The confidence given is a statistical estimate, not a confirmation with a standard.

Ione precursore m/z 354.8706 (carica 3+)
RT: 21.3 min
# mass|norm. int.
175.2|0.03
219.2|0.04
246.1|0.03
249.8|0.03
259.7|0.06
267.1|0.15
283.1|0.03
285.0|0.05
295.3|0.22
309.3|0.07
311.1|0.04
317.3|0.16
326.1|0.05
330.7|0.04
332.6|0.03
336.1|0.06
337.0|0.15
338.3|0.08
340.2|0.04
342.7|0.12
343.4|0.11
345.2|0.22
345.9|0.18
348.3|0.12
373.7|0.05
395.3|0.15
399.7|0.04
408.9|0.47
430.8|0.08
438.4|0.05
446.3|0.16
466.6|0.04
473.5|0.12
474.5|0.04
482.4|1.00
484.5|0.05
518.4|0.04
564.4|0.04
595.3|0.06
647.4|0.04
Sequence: VFRDVEAVK
Probability correct: 0.99
PTMs: none | Explained intensity: 47% | Precursor neutral mass: 1061.590 Da
Fragment assignments: 246.1 -> y2+; 317.3 -> y3+; 446.3 -> y4+; 330.7 -> y6++; 408.9 -> y7++; 482.4 -> y8++; 518.4 -> b4+; 259.7 -> b4++; 309.3 -> b5++; 373.7 -> b6++; 219.2 -> a2+

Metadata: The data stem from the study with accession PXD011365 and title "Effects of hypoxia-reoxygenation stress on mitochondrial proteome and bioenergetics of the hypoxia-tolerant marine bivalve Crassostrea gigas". The sample was sourced from Magallana gigas. The sample: material: gill mitochondria. Digestion of the proteins employed trypsin. Acquired with CID fragmentation. Expect fragment mass errors of up to 0.5 m/z.